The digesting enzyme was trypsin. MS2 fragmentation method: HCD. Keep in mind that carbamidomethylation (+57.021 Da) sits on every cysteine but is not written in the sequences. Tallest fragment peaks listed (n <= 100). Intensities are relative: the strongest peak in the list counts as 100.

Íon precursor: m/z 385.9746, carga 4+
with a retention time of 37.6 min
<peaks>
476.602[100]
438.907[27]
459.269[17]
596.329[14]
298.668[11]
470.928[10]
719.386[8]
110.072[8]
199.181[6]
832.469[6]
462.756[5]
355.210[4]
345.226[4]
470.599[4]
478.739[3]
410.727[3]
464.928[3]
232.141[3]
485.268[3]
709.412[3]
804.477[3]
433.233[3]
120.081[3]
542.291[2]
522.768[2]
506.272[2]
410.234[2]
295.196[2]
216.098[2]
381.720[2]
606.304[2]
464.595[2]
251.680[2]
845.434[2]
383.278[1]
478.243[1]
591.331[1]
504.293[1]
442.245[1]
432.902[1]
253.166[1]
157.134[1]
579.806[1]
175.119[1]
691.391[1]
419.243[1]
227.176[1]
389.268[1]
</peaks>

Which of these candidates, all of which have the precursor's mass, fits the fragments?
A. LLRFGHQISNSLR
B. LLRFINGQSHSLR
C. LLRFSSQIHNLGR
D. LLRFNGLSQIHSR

C
b and y ion matches: 7 for A, 7 for B, 17 for C and 7 for D.

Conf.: 99%
Assigned peaks:
H immonium	110.07
F immonium	120.08
y1	175.12
a2	199.18
int. SQ	216.10
b2	227.18
y2	232.14
y5^2	298.67
y3	345.23
y6^2	355.21
prec-NH3^4	381.72
b3	383.28
y7-NH3^2	410.73
y7^2	419.24
y11^3	438.91
y4-NH3	442.25
y4	459.27
y8^2	462.76
y12^3	476.60
int. RFSS	478.24
int. LRFS	504.29
y9^2	506.27
y10^2	579.81
y5	596.33
y6	709.41
a7	804.48
b7	832.47